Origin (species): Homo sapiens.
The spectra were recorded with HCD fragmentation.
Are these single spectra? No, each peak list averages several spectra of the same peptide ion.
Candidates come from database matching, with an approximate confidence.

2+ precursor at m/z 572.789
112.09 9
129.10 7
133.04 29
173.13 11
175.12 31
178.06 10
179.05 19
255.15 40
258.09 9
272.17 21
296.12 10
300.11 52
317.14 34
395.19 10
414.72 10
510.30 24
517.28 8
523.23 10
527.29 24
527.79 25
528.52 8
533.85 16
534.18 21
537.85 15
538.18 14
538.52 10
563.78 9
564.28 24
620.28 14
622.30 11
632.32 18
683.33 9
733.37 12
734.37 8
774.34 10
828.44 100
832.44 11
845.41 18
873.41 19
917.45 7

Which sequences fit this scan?
1. C[Carbamidomethyl]RPVTC[Carbamidomethyl]VPR, probability 99%

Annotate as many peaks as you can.
175.12 is y1, 272.17 is y2, 632.32 is y5, 828.44 is y7, 414.72 is y7^2, 317.14 is b2, 774.34 is b6, 873.41 is b7, 255.15 is y2-NH3, 300.11 is b2-NH3, 133.04 is a1, 845.41 is a7, 563.78 is p-H2O^2, 564.28 is p-NH3^2, 112.09 is Imm-R-NH3

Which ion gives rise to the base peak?
m/z 828.44 is identified as y7, representing the last 7 residues (PVTCVPR), charge 1+.